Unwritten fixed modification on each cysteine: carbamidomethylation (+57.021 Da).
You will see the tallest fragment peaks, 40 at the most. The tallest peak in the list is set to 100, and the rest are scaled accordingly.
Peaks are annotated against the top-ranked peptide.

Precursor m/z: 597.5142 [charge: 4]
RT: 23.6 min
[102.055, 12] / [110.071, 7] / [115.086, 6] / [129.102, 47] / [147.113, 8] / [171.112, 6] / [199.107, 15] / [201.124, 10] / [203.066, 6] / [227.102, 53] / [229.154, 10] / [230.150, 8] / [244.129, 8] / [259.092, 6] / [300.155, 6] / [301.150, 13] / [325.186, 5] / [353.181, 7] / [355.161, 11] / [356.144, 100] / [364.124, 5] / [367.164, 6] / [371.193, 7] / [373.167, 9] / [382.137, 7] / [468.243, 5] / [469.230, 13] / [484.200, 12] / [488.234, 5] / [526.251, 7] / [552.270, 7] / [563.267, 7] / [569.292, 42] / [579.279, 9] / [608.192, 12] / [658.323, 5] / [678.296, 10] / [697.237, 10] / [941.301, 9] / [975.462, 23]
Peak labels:
y1 147.113
y5 563.267
y6 678.296
y9 975.462
y9^2 488.234
b3 382.137
b6 697.237
b8 941.301
y1-H2O 129.102
y12-H2O^2 658.323
b3-H2O 364.124
b5-H2O 608.192
a1 102.055
imm(H) 110.071
Sequences that fit:
1. EDHEDAEDLETKPTVDSEAEK	0.90
PTMs: none | Elemental formula: C97H151N25O45 | Theoretical neutral mass: 2386.0296 Da | Precursor mass error: -0.8 ppm | Order not fixed by the main ion series: E1-H3, E4-A6, E7-D8, L9-K12, P13-V15, S17-E20

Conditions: Experimental condition: run type: standard. Tandem mass spectra were obtained by HCD. Origin: chemical peptide synthesis.